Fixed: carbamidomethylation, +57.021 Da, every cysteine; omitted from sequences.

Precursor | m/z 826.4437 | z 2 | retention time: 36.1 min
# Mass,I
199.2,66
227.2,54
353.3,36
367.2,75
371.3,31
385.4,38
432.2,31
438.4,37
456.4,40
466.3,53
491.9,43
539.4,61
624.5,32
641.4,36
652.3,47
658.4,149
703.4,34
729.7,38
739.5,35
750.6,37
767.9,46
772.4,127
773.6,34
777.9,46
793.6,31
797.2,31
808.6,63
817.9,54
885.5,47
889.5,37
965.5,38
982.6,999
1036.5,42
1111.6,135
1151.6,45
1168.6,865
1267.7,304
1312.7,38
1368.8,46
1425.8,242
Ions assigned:
y3+ +AWR	432.2
y5+ +PE	658.4
y6+ +N	772.4
y7+ +I	885.5
y8+ +P	982.6
y8++	491.9
y9+ +E	1111.6
y10+ +G	1168.6
y11+ +V	1267.7
y12+ +T	1368.8
y13+ +G	1425.8
b2+ +LL	227.2
b4+ +GT	385.4
y5-NH3+	641.4
y8-NH3+	965.5
y10-NH3+	1151.6
b4-H2O+	367.2
b5-H2O+	466.3
b7-H2O+	652.3
a2+	199.2
a5+	456.4
y6+ M+1	773.6
Peptide call: LLGTVGEPINPEAWR (prob. 99%)
Modifications: none
Elemental formula: C75H118N20O22
Precursor error: -0.1 ppm
Explained intensity: 83%
Cleavages seen: 10 of 14
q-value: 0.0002

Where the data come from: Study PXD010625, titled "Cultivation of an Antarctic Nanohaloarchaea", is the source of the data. The digestion used trypsin. Acquisition instrument: Orbitrap Fusion Lumos. MS2 resolution: low (0.5 m/z tolerance).